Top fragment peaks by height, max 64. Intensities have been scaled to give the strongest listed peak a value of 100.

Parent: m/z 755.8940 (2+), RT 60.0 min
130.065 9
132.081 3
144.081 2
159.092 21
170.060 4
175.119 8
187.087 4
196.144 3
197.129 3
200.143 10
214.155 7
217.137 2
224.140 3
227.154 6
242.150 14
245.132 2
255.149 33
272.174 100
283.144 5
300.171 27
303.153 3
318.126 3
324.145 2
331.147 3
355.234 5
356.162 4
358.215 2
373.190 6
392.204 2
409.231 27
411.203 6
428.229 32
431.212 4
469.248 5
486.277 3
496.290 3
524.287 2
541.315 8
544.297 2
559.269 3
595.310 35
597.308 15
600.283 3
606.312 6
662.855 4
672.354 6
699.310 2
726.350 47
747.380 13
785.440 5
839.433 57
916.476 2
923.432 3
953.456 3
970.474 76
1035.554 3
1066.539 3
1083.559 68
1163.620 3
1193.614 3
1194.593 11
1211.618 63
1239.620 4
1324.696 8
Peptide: WLQLMLMWHPR
Probability: 99%
Modifications: none | Monoisotopic mass: 1509.7737 Da | Share of listed intensity explained: 83% | From protein: Inhibitor of nuclear factor kappa-B kinase subunit beta (IKBKB, O14920) | Position in protein: 276-286 | Organism: Homo sapiens | Neutral mass: 1509.773 Da | Order taken from the database: none
Ions assigned: y1 at 175.119 | y2 at 272.174 | y3 at 409.231 | y4 at 595.310 | y5 at 726.350 | y6 at 839.433 | y7 at 970.474 | y8 at 1083.559 | y9 at 1211.618 | y9 2+ at 606.312 | y10 at 1324.696 | y10 2+ at 662.855 | b2 at 300.171 | b3 at 428.229 | b4 at 541.315 | b5 at 672.354 | b6 at 785.440 | b7 at 916.476 | b9 at 1239.620 | y3-NH3 at 392.204 | y7-NH3 at 953.456 | y8-NH3 at 1066.539 | y9-NH3 at 1194.593 | b3-NH3 at 411.203 | b4-NH3 at 524.287 | parent-NH3 2+ at 747.380 | int(LQ-CO) at 214.155 | int(LM-CO) at 217.137 | int(LQ) at 242.150 | int(LM) at 245.132 | int(MW) at 318.126 | int(WH) at 324.145 | int(LQL) at 355.234 | int(LML) at 358.215 | int(QLM) at 373.190 | int(LMW) at 431.212 | int(LQLM) at 486.277 | imm(W) at 159.092

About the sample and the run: organism=Homo sapiens. The digest was prepared with trypsin. Spectra were acquired by HCD fragmentation.